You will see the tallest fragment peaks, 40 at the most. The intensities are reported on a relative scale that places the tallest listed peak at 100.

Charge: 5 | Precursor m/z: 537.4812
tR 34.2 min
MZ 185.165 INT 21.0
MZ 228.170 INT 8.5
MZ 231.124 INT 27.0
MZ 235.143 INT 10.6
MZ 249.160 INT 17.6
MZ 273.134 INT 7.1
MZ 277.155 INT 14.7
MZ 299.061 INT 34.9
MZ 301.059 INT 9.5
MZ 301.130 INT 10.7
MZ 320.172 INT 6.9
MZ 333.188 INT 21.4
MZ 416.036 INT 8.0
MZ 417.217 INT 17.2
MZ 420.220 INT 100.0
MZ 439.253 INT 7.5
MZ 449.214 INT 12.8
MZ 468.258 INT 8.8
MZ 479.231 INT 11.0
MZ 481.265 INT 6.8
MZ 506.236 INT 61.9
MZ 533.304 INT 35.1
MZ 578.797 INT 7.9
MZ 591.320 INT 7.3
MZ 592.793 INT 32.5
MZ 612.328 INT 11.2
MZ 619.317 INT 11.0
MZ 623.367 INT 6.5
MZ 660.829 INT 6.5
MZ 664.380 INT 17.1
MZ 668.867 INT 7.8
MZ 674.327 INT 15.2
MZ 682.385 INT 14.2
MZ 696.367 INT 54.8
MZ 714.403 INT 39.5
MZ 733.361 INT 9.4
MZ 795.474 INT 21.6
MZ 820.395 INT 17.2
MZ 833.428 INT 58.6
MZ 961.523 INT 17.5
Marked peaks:
ion	m/z
y(3)	333.188
y(4)	420.220
y(5)	533.304
y(6)	696.367
y(7)	833.428
y(7) 2+	417.217
y(8)	961.523
y(8) 2+	481.265
y(10) 2+	612.328
y(11) 2+	668.867
b(2)	320.172
b(3)	449.214
b(4)	506.236
b(5)	619.317
b(6)	733.361
b(7)	820.395
b(8) 2+	479.231
b(10) 2+	592.793
b(11) 2+	674.327
internal VK	228.170
internal LY-CO	249.160
internal HY-CO	273.134
internal LY	277.155
internal HY	301.130
Proposed peptide: RYEGINSHNLYLYVKHYLSSAR (99%)
PTMs: none | Calculated monoisotopic mass: 2682.3667 Da | Precursor mass error: +1.1 ppm | Cleavages seen: 16 of 21 | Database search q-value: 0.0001 | Protein: Large ribosomal subunit protein uL4 (rplD, Q9ZJR5) | Residues: 22-43 | Measured neutral mass: 2682.370 Da
Likely interfering peptide: RVPDLTLVPLLDEK, 3+, precursor 536.65. Ions: b(4) 468.258, b(6) 682.385, y(6) 714.403, b(7) 795.474

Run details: Recorded for this sample: organism: Helicobacter pylori. Proteolysis: trypsin.